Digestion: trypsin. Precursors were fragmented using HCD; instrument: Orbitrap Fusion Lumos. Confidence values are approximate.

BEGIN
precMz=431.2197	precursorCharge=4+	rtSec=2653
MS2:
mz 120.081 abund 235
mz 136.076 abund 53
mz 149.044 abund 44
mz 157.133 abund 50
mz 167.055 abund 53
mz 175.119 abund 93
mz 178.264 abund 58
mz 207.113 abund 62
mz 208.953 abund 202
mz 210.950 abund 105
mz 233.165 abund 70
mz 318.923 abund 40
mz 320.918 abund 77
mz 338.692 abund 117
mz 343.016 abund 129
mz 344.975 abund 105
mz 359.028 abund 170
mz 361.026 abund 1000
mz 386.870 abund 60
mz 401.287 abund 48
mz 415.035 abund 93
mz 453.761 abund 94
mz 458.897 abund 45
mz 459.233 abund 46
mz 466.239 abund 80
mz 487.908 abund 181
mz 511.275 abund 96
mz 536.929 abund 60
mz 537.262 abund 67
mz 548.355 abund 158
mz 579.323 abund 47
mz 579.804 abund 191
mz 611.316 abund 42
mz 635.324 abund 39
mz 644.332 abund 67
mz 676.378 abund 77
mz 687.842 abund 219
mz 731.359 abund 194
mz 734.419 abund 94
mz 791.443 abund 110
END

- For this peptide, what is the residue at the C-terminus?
  Arginine, i.e. R.

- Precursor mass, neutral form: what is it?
  It comes to 1720.850 Da, via (m/z − 1.00728) × 4.

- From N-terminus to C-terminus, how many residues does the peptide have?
  It contains 14 residues.

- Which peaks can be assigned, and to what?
  m/z 120.081: immonium F
m/z 175.119: y1
m/z 233.165: a2
m/z 386.870: y9+++
m/z 453.761: y7++
m/z 458.897: y11+++
m/z 459.233: y11+++ isotope
m/z 487.908: y12+++
m/z 511.275: y8++
m/z 536.929: y13+++
m/z 537.262: y13+++ isotope
m/z 579.804: y9++
m/z 635.324: y10-H2O++
m/z 644.332: y10++
m/z 687.842: y11++
m/z 731.359: y12++

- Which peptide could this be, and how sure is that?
  #1 IFSSEHDIFRESVR (99%)